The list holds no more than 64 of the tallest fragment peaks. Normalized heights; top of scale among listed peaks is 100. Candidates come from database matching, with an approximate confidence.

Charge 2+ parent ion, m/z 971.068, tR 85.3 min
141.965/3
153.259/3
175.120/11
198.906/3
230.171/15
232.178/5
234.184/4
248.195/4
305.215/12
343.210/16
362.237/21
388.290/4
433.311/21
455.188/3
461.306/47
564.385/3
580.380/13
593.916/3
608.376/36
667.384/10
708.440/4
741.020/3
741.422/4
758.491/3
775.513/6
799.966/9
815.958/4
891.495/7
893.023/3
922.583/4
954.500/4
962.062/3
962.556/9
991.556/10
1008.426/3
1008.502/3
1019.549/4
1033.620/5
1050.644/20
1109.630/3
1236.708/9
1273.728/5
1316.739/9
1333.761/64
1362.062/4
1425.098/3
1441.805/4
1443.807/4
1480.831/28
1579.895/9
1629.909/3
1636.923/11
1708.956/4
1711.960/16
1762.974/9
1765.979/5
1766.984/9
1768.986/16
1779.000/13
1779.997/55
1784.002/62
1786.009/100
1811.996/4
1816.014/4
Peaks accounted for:
175.120	y1+
305.215	cleaved tag
343.210	y3+
362.237	b1+
433.311	a2+
461.306	b2+
580.380	a3+
608.376	b3+
667.384	y9++
708.440	internal QFK(tmtpro)
758.491	y4-NH3+
775.513	y4+
799.966	b9++
891.495	b6+
922.583	y5+
962.062	parent-H2O++
962.556	parent-NH3++
991.556	a7+
1019.549	b7+
1033.620	y6-NH3+
1050.644	y6+
1236.708	y8+
1316.739	y9-NH3+
1333.761	y9+
1480.831	y10+
1579.895	y11+
Rank 1: (tmtpro)-GVFPGEQFK(tmtpro)PAR (prob. 0.99)
PTMs: a TMTpro tag on the N-terminus and a TMTpro tag on K9 | Monoisotopic mass: 1940.1129 Da | Intensity explained: 49% | Backbone bonds with an ion: 9 of 11 | From protein: 1-acyl-sn-glycerol-3-phosphate acyltransferase gamma (Agpat3, Q9D517) | Residues: 292-303 | Taxon: Mus musculus | Order taken from the database: G5-E6, P10-A11

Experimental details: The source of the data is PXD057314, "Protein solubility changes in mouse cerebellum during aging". The sample analysed here came from Mus musculus. The sample: run type: fraction series; material: cerebellum; fraction: 20. The digestion used trypsin. Peptides were fragmented with HCD and the spectra were recorded on Orbitrap Exploris 480.